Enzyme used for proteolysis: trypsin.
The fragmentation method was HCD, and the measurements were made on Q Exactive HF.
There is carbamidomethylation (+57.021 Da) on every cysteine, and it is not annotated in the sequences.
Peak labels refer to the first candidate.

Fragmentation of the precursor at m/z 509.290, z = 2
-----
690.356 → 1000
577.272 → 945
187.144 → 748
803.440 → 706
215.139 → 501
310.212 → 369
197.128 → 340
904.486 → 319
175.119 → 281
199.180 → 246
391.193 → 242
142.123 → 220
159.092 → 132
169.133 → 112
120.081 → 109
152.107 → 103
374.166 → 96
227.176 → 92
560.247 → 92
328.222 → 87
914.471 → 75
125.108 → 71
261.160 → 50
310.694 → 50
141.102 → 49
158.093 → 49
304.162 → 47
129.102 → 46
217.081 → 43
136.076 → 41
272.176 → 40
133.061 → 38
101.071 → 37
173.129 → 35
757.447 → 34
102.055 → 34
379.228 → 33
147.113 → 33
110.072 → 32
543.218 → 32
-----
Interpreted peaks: 175.119: y1, 304.162: y2, 391.193: y3, 577.272: y4, 690.356: y5, 803.440: y6, 904.486: y7, 215.139: b2, 328.222: b3, 158.093: y1-NH3, 374.166: y3-NH3, 560.247: y4-NH3, 197.128: b2-H2O, 310.212: b3-H2O, 187.144: a2, 199.180: int. IL-CO, 217.081: int. SE, 227.176: int. IL, 102.055: imm(E), 159.092: imm(W)
Plausible peptides:
#1 LTILWSER	99%
Mods: none; Molecular formula: C47H76N12O13; Calculated mass: 1016.5655 Da; Share of listed intensity explained: 84%; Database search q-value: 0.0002; Neutral mass: 1016.565 Da; Specificity: one end was not made by the enzyme; Order not fixed by the main ion series: none